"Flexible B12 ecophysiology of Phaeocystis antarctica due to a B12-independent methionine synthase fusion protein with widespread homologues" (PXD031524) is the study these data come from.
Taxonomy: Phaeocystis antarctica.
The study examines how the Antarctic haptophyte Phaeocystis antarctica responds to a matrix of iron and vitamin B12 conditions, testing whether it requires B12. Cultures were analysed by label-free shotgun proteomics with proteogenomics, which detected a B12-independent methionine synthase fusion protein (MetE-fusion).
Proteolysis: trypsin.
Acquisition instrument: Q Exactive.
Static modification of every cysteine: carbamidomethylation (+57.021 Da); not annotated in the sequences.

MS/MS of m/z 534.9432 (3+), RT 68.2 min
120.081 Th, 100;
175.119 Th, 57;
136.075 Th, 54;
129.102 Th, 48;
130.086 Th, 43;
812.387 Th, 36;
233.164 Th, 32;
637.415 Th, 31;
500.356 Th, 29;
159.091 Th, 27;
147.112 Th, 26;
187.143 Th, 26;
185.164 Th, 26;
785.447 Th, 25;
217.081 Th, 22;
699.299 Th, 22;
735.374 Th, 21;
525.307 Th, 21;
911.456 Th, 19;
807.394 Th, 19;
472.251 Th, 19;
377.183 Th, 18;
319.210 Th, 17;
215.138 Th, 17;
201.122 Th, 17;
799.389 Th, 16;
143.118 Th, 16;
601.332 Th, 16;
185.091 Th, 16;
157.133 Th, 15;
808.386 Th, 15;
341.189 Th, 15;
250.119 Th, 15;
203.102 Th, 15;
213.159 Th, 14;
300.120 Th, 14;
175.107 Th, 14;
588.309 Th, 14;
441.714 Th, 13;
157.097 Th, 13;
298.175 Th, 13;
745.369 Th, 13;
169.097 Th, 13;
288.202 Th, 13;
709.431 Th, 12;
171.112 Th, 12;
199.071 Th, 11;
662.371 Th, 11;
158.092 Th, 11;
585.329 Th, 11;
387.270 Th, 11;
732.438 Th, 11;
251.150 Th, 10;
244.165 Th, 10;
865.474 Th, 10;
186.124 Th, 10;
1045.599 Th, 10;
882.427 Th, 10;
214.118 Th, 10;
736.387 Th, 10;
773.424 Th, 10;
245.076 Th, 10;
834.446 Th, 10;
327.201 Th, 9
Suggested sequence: TTLVNYVLNEDHGK - 90%
Mods: none
Chemical formula: C70H111N19O24
Calculated mass: 1601.8049 Da
Precursor error: +1.8 ppm
Matched intensity: 29%
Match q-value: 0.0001
Species: Phaeocystis antarctica
Measured neutral mass: 1601.808 Da
Matched peaks: [(129.102, "y1-H2O"), (130.086, "y1-NH3"), (136.075, "imm Y"), (147.112, "y1"), (175.107, "a2"), (185.091, "b2-H2O"), (186.124, "y2-H2O"), (203.102, "b2"), (298.175, "b3-H2O"), (327.201, "int(LVN)"), (341.189, "y3"), (377.183, "int(VNY)"), (699.299, "y6"), (773.424, "b7-H2O"), (812.387, "y7"), (911.456, "y8")]